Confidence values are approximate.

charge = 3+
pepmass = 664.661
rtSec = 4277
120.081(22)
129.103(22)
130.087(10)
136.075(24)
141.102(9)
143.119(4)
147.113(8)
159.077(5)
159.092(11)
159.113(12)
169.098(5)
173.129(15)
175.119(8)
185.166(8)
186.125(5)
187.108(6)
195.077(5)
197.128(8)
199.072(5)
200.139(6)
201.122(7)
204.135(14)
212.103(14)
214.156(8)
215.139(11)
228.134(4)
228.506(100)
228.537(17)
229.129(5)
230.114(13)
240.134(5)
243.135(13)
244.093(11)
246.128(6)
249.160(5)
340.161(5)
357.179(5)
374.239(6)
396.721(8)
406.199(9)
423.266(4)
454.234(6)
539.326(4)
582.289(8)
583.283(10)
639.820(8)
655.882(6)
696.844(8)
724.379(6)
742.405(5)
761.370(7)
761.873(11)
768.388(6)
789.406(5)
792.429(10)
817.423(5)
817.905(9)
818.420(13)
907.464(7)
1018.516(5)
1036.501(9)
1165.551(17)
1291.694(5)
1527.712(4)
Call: AGTQIENIEEDFRDGLK(cam) - 50%; AGTQIENIEEDFRD(cam)GLK - 15%
Same sequence; the site is what is uncertain.
Precursor neutral mass: 1990.961 Da
Annotation, taking the likeliest candidate:
- immonium F, 120.081
- y2(2+), 159.113
- y1-H2O, 186.125
- y1-NH3, 187.108
- y1, 204.135
- b3-H2O, 212.103
- b3, 230.114
- b4-H2O, 340.161
- internal-IEN, 357.179
- y3, 374.239
- y6(2+), 396.721
- y7(2+), 454.234
- b6-H2O, 582.289
- y9(2+), 583.283
- y10(2+), 639.820
- y11(2+), 696.844
- y12(2+), 761.370
- y12(2+) iso1, 761.873
- y6, 792.429
- y13(2+), 817.905
- y7, 907.464
- y8, 1036.501
- y9, 1165.551

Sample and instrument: Sample species: Homo sapiens. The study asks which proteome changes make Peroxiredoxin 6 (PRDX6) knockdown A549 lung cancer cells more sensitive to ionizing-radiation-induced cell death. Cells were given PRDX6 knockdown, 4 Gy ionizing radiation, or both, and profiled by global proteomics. Sample conditions: strain: A549; material: cells. The proteins had been digested by trypsin. Instrument and fragmentation method: Orbitrap Exploris 480, HCD.